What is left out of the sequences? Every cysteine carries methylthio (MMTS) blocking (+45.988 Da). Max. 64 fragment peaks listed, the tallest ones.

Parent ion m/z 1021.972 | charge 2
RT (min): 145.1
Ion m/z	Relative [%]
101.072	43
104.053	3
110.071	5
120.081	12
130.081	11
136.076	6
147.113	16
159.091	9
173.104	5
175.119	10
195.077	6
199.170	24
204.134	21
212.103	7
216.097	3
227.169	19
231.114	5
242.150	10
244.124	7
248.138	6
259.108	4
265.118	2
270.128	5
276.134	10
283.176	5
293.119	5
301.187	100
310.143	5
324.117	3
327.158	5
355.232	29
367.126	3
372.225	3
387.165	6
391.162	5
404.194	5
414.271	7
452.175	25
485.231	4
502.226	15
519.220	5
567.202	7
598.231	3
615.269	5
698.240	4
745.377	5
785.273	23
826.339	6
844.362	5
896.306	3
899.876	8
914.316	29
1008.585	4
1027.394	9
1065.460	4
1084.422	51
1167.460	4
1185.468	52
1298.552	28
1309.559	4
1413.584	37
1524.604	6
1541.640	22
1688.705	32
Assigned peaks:
imm Q 101.07
imm M 104.05
imm F 120.08
y1+ 175.12
int LQ 242.15
int QF-CO 248.14
int QF 276.13
y2+ 324.12
b3+ 355.23
int FQD 391.16
int QFQ 404.19
y3+ 452.18
int QFQD 519.22
y4+ 567.20
y5+ 698.24
y6+ 785.27
y7-H2O+ 896.31
y15-H2O++ 899.88
y7+ 914.32
y8+ 1027.39
y9+ 1084.42
y10-H2O+ 1167.46
y10+ 1185.47
y11+ 1298.55
y12+ 1413.58
y13-NH3+ 1524.60
y13+ 1541.64
y14+ 1688.71
Proposed sequence: LLQFQDLTGIESMDQCR - almost certain
Modified residues: only the fixed ones
Chemical formula: C85H139N23O29S3
Calculated monoisotopic mass: 2041.9271 Da
Bonds covered: 14 of 16
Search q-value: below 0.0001
Precursor neutral mass: 2041.929 Da
Order not shown by the fragments: L1-Q3

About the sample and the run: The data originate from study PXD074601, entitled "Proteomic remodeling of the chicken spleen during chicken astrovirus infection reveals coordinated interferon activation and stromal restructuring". The sample was sourced from Gallus gallus. Conditions of this sample: strain: specific-pathogen-free White Leghorn; material: spleen; time: 4 days post-infection. The protease here was trypsin. For these measurements the instrument was Q Exactive.